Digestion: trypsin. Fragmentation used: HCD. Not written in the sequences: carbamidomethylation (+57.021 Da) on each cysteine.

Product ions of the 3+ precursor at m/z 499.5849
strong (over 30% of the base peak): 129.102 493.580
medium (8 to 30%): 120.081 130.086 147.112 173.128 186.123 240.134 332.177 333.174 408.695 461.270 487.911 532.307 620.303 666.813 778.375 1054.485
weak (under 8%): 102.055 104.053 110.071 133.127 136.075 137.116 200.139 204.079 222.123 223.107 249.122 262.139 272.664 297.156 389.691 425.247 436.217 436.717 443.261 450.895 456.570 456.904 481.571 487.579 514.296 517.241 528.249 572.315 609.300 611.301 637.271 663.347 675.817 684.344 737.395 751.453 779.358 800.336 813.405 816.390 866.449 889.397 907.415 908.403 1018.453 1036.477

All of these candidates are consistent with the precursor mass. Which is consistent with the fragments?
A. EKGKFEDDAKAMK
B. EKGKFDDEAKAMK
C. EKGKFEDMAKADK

C
How many b and y ions match? 11 for A, 7 for B and 16 for C.

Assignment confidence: secure, 99%
Fragment assignments:
a1: 102.055
immonium M: 104.053
immonium F: 120.081
y1-H2O: 129.102
y1-NH3: 130.086
y1: 147.112
int. KG: 186.123
int. AK: 200.139
b2-H2O: 240.134
y2: 262.139
b3-H2O: 297.156
y6++: 332.177
y3: 333.174
y7++: 389.691
b7-H2O++: 408.695
b4-H2O: 425.247
b4: 443.261
y12+++: 456.570
y4: 461.270
prec-H2O+++: 493.580
y5-H2O: 514.296
y5: 532.307
b5-H2O: 572.315
b11-H2O++: 609.300
y11-H2O++: 611.301
y11++: 620.303
y6: 663.347
b12-H2O++: 666.813
b12++: 675.817
y12++: 684.344
y7: 778.375
b7-H2O: 816.390
y8-H2O: 889.397
y8: 907.415
b9-H2O: 1018.453
b9: 1036.477
y9: 1054.485